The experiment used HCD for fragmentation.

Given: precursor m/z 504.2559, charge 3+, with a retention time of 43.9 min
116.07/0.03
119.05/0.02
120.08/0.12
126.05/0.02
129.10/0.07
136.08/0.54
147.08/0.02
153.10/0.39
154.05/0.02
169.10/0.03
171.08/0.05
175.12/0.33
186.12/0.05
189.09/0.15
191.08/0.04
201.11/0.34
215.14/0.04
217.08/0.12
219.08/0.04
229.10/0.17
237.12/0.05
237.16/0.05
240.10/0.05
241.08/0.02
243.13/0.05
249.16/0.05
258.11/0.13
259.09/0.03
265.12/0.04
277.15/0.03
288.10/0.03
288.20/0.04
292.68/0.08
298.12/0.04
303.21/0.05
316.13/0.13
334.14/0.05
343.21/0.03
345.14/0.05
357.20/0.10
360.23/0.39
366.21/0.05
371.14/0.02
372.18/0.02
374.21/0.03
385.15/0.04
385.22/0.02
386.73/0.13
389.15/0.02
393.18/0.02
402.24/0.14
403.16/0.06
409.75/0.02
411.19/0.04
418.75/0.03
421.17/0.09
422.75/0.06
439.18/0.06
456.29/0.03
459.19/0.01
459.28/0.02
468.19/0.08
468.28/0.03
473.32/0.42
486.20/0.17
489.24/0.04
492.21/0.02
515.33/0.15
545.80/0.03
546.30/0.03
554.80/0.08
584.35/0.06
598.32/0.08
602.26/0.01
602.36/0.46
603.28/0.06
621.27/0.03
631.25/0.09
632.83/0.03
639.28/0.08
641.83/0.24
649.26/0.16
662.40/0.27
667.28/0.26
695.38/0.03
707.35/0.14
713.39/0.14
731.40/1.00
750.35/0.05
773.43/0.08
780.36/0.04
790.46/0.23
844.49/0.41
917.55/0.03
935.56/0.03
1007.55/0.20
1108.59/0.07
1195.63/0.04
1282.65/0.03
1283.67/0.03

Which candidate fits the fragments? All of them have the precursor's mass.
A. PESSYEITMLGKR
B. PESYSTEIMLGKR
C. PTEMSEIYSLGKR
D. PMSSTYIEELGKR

Choose D, PMSSTYIEELGKR. b and y ions matched: 7 for A, 6 for B, 8 for C and 22 for D.

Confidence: 99%
Explained peaks: y_6 (731.40), imm. Y (136.08), y_5 (602.36), y_4 (473.32), y_7 (844.49), y_3 (360.23), a_2 (201.11), y_1 (175.12), b_6 (667.28), y_11(2+) (641.83), y_8 (1007.55), b_5-H2O (486.20), b_2 (229.10), b_6-H2O (649.26), int ST (189.09), y_6-H2O (713.39), y_12(2+) (707.35), b_3 (316.13), y_6-H2O(2+) (357.20), y_9(2+) (554.80), a_6 (639.28), y_5-H2O(2+) (292.68), y_10(2+) (598.32), y_9 (1108.59), y_5-H2O (584.35), y_7(2+) (422.75), b_4 (403.16), int SSTY (439.18), int ST-H2O (171.08), int GK (186.12), y_6(2+) (366.21), y_4(2+) (237.16), int IE (243.13), int TY-CO (237.12), y_2 (303.21), int YI-CO (249.16), b_3-H2O (298.12), int MS (219.08), y_10 (1195.63), int MS-CO (191.08), b_4-H2O (385.15), int IE-CO (215.14), int TY (265.12), b_7 (780.36), y_3-NH3 (343.21), y_9-H2O(2+) 13C (546.30), y_4-NH3 (456.29), y_9-H2O(2+) (545.80), int EE (259.09), y_11-H2O(2+) (632.83), int YI (277.15), int EE-H2O (241.08), int IEE (372.18)
Probably co-isolated: SEQFINLR [z=2] - b_2 (217.08), y_2 (288.20), b_3 (345.14), y_3 (402.24), b_4 (492.21), y_4 (515.33), y_5 (662.40), y_6 (790.46)